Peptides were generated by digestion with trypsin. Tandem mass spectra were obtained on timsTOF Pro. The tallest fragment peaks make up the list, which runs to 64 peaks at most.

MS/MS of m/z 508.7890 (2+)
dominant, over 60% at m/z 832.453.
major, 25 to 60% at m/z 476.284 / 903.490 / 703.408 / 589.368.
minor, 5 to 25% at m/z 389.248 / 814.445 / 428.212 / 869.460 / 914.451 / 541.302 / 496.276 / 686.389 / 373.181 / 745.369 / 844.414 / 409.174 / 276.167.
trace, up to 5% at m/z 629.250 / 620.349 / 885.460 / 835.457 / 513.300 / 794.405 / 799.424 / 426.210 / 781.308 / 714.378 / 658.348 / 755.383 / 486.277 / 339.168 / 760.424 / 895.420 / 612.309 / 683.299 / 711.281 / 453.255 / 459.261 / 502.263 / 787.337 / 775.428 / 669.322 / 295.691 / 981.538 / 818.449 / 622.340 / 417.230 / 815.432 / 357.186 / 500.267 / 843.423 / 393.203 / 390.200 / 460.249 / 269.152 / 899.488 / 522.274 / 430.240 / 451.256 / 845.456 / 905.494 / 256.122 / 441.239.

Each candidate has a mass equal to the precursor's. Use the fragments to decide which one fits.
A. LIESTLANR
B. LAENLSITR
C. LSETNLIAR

Option B: LAENLSITR. Tally of matched b and y ions: 1 for A, 9 for B and 2 for C.

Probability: 99%
Identified fragments: 276.167: y2, 389.248: y3, 476.284: y4, 589.368: y5, 703.408: y6, 832.453: y7, 903.490: y8, 428.212: b4, 541.302: b5, 459.261: y4-NH3, 686.389: y6-NH3, 814.445: y7-H2O, 815.432: y7-NH3, 513.300: a5